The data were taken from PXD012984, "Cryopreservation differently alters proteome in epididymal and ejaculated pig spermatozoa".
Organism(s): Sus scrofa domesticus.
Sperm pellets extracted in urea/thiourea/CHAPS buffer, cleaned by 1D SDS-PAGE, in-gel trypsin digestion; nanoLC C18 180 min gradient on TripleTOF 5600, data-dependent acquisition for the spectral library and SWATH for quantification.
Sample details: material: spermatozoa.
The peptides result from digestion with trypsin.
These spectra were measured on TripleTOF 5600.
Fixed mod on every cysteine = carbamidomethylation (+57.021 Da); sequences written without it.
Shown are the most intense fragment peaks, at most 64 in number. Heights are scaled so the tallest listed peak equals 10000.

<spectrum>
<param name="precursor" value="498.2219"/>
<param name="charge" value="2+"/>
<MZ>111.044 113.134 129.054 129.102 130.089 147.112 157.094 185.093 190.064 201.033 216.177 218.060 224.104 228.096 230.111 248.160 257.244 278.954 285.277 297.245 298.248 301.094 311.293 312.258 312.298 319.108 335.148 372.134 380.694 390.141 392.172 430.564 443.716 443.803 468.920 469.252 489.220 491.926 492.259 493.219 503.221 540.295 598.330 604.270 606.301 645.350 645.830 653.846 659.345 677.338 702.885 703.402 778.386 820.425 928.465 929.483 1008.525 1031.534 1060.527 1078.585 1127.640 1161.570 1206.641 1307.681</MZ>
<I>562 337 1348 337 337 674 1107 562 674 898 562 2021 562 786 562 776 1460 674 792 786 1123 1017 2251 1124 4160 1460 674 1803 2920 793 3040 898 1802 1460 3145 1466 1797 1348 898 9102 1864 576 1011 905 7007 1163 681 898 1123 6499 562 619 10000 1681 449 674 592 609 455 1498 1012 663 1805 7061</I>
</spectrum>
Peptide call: GCTAITGCR (confidence 99%)
Modified residues: only the fixed ones | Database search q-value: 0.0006 | Residues the ladder does not order: G1-C2, C8-R9
Explained peaks:
a2: 190.064
b2: 218.060
b3-H2O: 301.094
b3: 319.108
y2: 335.148
b4-H2O: 372.134
y7-H2O++: 380.694
b4: 390.141
y3: 392.172
p-H2O++: 489.220
y4: 493.219
b5: 503.221
b6: 604.270
y5: 606.301
y6: 677.338
y7: 778.386